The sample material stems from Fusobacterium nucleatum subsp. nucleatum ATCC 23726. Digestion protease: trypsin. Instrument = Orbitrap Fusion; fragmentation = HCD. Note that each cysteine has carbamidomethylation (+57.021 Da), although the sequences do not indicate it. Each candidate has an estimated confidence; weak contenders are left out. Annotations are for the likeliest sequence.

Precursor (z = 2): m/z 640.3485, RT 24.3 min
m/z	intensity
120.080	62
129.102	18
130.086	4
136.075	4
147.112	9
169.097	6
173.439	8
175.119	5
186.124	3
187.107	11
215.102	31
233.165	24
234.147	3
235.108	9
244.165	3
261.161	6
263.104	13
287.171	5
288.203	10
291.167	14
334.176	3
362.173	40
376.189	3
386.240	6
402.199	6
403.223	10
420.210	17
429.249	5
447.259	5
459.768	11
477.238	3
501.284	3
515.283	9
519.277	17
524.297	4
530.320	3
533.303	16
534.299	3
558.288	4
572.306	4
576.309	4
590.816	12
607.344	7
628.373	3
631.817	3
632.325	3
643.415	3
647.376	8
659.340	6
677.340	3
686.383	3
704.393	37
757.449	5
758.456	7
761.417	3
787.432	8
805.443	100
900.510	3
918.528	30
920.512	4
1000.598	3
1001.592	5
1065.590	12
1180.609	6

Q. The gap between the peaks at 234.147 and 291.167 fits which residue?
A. The gap is 57.020, which matches glycine (G), residue mass 57.021.

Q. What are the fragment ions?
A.
* 147.11 = y1 +K
* 234.15 = y2 +S
* 291.17 = y3 +G
* 420.21 = y4 +E
* 519.28 = y5 +V
* 647.38 = y6 +K
* 704.39 = y7 +G
* 805.44 = y8 +T
* 403.22 = y8^2+
* 918.53 = y9 +I
* 459.77 = y9^2+
* 1065.59 = y10 +F
* 533.30 = y10^2+
* 1180.61 = y11 +D
* 590.82 = y11^2+
* 215.10 = b2 +VD
* 362.17 = b3 +F
* 576.31 = b5 +IT
* 761.42 = b7 +GK
* 129.10 = y1-H2O
* 130.09 = y1-NH3
* 402.20 = y4-H2O
* 686.38 = y7-H2O
* 787.43 = y8-H2O
* 900.51 = y9-H2O
* 524.30 = y10-H2O^2+
* 558.29 = b5-H2O
* 187.11 = a2
* 334.18 = a3
* 186.12 = int(GK)
* 233.17 = int(FI-CO)
* 235.11 = int(DF-CO)
* 261.16 = int(FI)
* 263.10 = int(DF)
* 287.17 = int(TGK)
* 376.19 = int(DFI)
* 386.24 = int(TGKV)
* 477.24 = int(DFIT)
* 120.08 = imm F

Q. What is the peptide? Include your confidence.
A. VDFITGKVEGSK (very high)

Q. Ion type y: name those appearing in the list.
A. y1, y2, y3, y4, y5, y6, y7, y8, y9, y10 and y11.

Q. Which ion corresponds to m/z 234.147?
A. The m/z 234.147 peak is y2, meaning the last 2 residues (SK), charge 1+.